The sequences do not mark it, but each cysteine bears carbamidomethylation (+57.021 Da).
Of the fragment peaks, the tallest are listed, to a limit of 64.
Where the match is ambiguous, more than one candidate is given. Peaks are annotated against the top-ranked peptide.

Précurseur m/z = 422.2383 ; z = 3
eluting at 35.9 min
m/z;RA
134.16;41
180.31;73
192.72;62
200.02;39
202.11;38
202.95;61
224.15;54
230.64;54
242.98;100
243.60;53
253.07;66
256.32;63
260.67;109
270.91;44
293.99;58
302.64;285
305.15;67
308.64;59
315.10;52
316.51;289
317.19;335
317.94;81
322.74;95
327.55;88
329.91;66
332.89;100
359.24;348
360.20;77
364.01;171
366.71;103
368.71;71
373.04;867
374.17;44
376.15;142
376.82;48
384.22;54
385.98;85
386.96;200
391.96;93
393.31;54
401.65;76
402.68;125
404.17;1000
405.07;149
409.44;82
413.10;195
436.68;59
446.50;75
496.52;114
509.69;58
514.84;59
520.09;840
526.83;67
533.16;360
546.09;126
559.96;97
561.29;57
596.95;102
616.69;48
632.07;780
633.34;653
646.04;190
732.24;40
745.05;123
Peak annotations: 373.04 = y3+, 520.09 = y4+, 260.67 = y4++, 633.34 = y5+, 317.19 = y5++, 732.24 = y6+, 366.71 = y6++, 402.68 = y7++, 200.02 = b2+, 315.10 = b3+, 632.07 = b6+, 316.51 = b6++, 559.96 = b10++, 364.01 = b7-H2O++, 533.16 = b5+ or y9++, 374.17 = y3+ isotope
Possible identities:
- AKDFAVLFEPK [99%]
Chemical formula: C61H93N13O16; Mass error: +5.3 ppm; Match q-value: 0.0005; Residues the ladder does not order: A1-K2, E9-P10

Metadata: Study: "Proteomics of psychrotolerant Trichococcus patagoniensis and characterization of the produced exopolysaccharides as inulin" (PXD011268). The sample originates from Trichococcus patagoniensis. Recorded for this sample: strain: DSM 18806T; material: cells; treatment: growth at 30 °C; extract: French press lysate, in-gel tryptic digest; fraction: gel slice c. Cleaved with trypsin. Run on LTQ Orbitrap, fragmented with CID. Fragment tolerance: 0.5 m/z.